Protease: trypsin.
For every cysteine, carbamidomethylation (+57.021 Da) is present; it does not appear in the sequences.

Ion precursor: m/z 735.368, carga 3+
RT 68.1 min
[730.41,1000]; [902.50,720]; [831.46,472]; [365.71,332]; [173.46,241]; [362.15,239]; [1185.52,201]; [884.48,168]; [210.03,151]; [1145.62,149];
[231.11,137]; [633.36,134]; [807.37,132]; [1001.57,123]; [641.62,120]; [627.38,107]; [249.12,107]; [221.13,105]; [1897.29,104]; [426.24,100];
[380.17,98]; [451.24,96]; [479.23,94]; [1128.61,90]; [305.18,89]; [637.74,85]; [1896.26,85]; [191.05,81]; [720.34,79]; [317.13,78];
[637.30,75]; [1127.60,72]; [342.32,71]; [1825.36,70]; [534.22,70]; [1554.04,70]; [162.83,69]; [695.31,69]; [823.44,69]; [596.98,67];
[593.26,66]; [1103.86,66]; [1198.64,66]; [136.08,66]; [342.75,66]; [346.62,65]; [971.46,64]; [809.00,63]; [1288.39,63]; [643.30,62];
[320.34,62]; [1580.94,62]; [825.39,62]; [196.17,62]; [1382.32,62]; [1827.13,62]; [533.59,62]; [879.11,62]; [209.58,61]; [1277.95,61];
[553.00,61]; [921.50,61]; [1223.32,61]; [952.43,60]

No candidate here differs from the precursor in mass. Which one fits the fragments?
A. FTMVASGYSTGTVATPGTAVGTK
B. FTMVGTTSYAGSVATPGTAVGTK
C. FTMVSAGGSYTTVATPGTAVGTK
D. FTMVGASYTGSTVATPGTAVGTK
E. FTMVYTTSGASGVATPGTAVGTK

(B)
Count of matched b and y ions: 11 for A, 13 for B, 11 for C, 10 for D and 11 for E.

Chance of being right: 99%
What each peak is: 305.18 is y3+, 633.36 is y7+, 730.41 is y8+, 365.71 is y8++, 831.46 is y9+, 902.50 is y10+, 1001.57 is y11+, 1145.62 is y13+, 249.12 is b2+, 380.17 is b3+, 479.23 is b4+, 637.30 is b6+, 825.39 is b8+, 884.48 is y10-H2O+, 1127.60 is y13-H2O+, 1198.64 is y14-H2O+, 231.11 is b2-H2O+, 362.15 is b3-H2O+, 720.34 is b7-H2O+, 807.37 is b8-H2O+, 1185.52 is b12-H2O+, 221.13 is a2+, 451.24 is a4+, 426.24 is int. PGTAV, 136.08 is imm(Y), 1128.61 is y13-H2O+ isotope